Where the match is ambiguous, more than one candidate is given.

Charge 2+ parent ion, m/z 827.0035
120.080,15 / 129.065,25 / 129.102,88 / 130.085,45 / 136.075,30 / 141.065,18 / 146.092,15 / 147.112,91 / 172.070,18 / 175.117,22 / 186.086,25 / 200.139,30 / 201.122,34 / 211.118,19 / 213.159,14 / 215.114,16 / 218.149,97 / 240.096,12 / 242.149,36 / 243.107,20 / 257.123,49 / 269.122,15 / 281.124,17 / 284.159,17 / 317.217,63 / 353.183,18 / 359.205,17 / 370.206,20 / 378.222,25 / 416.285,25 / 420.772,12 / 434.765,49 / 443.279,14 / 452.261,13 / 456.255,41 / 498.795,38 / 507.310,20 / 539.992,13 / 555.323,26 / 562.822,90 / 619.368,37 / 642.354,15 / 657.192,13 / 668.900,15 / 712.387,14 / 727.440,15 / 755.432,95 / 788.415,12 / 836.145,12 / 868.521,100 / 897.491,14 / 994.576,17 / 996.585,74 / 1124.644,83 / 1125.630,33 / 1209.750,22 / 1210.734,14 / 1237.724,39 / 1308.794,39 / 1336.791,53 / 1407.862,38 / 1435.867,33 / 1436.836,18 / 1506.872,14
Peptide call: ARLDVSLLQQLVVAK, confident, 99%
Mods: none | Calculated mass: 1651.9985 Da | Precursor mass error: -3.7 ppm | Matched intensity: 73% | Bonds covered: 11 of 14 | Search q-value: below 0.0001 | Precursor neutral mass: 1651.992 Da
Fragment matches: 868.521 b8; 218.149 y2; 755.432 b7; 147.112 y1; 562.822 b10^2+; 129.102 y1-H2O; 1124.644 b10; 996.585 b9; 317.217 y3; 1336.791 b12; 434.765 b8^2+; 257.123 internal-QQ; 130.085 y1-NH3; 456.255 b4; 1237.724 b11; 1308.794 a12; 498.795 b9^2+; 1407.862 y13-H2O; 619.368 b11^2+; 242.149 internal-LQ; 201.122 y2-NH3; 1435.867 b13; 200.139 y2-H2O; 555.323 b5; 416.285 y4; 378.222 b7^2+; 370.206 internal-LQQ; 211.118 b2-NH3; 668.900 b12^2+; 727.440 a7; 642.354 b6; 213.159 internal-LV

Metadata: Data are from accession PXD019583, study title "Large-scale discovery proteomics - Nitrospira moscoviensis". Origin (species): Nitrospira moscoviensis. The sample: run type: fraction series; strain: M-1; genome: NZ_CP011801.1; material: cells; medium: NOB mineral salts medium with nitrite; setting: membrane bioreactor, steady state; extract: soluble protein fraction, high pH reversed-phase fractionated; fraction: high pH fraction 8. Proteins were subjected to digestion with trypsin. Tandem mass spectra were obtained on Q Exactive.